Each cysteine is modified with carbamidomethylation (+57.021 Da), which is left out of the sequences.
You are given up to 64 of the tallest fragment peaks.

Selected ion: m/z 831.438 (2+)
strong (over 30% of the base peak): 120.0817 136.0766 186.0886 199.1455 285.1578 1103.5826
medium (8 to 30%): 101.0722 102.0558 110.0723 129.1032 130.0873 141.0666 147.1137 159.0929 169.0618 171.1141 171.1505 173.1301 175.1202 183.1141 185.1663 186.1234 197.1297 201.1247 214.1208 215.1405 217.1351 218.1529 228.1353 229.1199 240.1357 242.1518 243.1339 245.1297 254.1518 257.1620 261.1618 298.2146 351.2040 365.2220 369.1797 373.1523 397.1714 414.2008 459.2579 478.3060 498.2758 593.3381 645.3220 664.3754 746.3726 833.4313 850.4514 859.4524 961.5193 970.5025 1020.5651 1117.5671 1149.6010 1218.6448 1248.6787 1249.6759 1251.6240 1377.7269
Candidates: {"ANVEVEGIWADLFAK": "99%"}
Modified residues: none | Chemical formula: C77H116N18O23 | Monoisotopic mass: 1660.8461 Da | Intensity explained: 56% | Cleavages seen: 12 of 14 | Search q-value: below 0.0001 | Protein's organism: Candida albicans | Precursor neutral mass: 1660.861 Da | Order not shown by the fragments: A1-N2, G7-I8
Explained peaks:
ion	m/z
Imm-E	102.0558
Imm-F	120.0817
y1-H2O	129.1032
y1-NH3	130.0873
y1	147.1137
Imm-W	159.0929
b2-NH3	169.0618
int(GI)	171.1141
b2	186.0886
int(NV-CO)	186.1234
y2-NH3	201.1247
int(NV)	214.1208
y2	218.1529
int(VE)	229.1199
a3	257.1620
int(LF)	261.1618
b3	285.1578
y3	365.2220
int(WAD)	373.1523
b4-NH3	397.1714
b4	414.2008
y4	478.3060
y5	593.3381
y6	664.3754
y7-NH3	833.4313
y7	850.4514
y9	1020.5651
y10	1149.6010
y11	1248.6787
y11 M+1	1249.6759
y12	1377.7269

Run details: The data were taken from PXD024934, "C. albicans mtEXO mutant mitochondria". Sample organism: Candida albicans. Recorded for this sample: material: isolated mitochondria; extract: FASP trypsin digest. The sample was digested using trypsin. Setup: LTQ Orbitrap Elite, HCD.